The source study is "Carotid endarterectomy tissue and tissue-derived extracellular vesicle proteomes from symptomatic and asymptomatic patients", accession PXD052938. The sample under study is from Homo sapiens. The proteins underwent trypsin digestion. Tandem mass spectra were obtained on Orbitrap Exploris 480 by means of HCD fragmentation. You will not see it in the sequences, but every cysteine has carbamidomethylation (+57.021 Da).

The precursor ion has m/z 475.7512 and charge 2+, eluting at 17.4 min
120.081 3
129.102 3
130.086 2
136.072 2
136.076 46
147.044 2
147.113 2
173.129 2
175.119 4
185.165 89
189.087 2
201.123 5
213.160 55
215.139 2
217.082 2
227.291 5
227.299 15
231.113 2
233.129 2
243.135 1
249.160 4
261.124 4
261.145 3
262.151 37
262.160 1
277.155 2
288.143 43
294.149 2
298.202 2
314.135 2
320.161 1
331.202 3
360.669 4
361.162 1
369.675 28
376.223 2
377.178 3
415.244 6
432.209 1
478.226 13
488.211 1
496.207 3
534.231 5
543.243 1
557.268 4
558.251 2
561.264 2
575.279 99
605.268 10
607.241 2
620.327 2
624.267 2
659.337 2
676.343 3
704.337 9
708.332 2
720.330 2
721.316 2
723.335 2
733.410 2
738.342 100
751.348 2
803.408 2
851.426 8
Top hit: VIYPTDSR
Match confidence: firm
Precursor mass error: +1.0 ppm
Bond coverage: 7 of 7
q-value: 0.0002
Taxon: Homo sapiens
Residues whose order the peaks leave open: none
Ion assignments: 175.119 = y_1, 262.151 = y_2, 377.178 = y_3, 478.226 = y_4, 575.279 = y_5, 288.143 = y_5++, 738.342 = y_6, 369.675 = y_6++, 851.426 = y_7, 213.160 = b_2, 376.223 = b_3, 557.268 = y_5-H2O, 558.251 = y_5-NH3, 720.330 = y_6-H2O, 721.316 = y_6-NH3, 360.669 = y_6-H2O++, 361.162 = y_6-NH3++, 185.165 = a_2, 189.087 = int. TD-CO, 217.082 = int. TD, 233.129 = int. YP-CO, 249.160 = int. IY-CO, 261.124 = int. YP, 277.155 = int. IY, 314.135 = int. PTD, 136.076 = imm. Y
Likely interfering peptide: RFDDAVVQSDM(ox)K [z=3] - 147.113 = y_1, 294.149 = y_2, 496.207 = y_4, 534.231 = b_4, 605.268 = b_5, 624.267 = y_5, 704.337 = b_6, 723.335 = y_6, 803.408 = b_7